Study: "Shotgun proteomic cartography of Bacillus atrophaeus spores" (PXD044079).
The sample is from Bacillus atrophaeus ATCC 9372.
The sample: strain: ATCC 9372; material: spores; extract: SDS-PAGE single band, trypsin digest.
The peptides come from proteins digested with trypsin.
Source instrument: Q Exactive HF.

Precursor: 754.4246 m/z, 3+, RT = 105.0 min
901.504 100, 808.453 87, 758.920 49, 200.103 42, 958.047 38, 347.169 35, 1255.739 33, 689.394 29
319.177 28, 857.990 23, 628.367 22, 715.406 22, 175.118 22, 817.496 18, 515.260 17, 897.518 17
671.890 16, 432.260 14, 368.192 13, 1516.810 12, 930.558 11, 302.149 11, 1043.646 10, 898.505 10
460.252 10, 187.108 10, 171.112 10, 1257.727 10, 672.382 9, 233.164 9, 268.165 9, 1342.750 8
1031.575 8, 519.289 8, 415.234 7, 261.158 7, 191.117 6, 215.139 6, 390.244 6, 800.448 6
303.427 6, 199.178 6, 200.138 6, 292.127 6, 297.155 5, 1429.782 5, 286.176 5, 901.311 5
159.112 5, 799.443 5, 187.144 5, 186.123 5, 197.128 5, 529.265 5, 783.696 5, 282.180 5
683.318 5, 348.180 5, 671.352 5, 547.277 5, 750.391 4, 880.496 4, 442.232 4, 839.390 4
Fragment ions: [(901.504, "y(17)(2+)"), (808.453, "y(15)(2+)"), (758.920, "y(14)(2+)"), (200.103, "b(3)"), (958.047, "y(18)(2+)"), (347.169, "b(4)"), (1255.739, "y(11)"), (689.394, "y(6)"), (319.177, "a(4)"), (857.990, "y(16)(2+)"), (628.367, "y(11)(2+)"), (715.406, "y(13)(2+)"), (175.118, "y(1)"), (817.496, "y(7)"), (671.890, "y(12)(2+)"), (432.260, "a(5)"), (1516.810, "y(14)"), (930.558, "y(8)"), (1043.646, "y(9)"), (460.252, "b(5)"), (187.108, "int. SV"), (171.112, "int. GI"), (233.164, "int. FI-CO"), (268.165, "int. SVV-H2O"), (1342.750, "y(12)"), (1031.575, "y(19)(2+)"), (519.289, "y(4)"), (261.158, "int. FI"), (390.244, "y(3)"), (800.448, "y(7)-NH3"), (1429.782, "y(13)"), (286.176, "int. SVV"), (159.112, "int. SV-CO"), (799.443, "y(15)-H2O(2+)"), (186.123, "int. KG"), (547.277, "b(6)")]
Best candidate: GAAFISVVSSSPDLLKGIESKR
ID confidence: very strong, 99%
PTMs: none
Elemental formula: C100H169N27O32
Matched intensity: 79%
Bonds covered: 16 of 21
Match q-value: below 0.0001
Protein match: Aminopeptidase (BATR1942_04990, A0ABM5LW09)
Organism: Bacillus atrophaeus
Measured neutral mass: 2260.252 Da
Order not shown by the fragments: G1-A3, P12-D13, G17-I18, S20-K21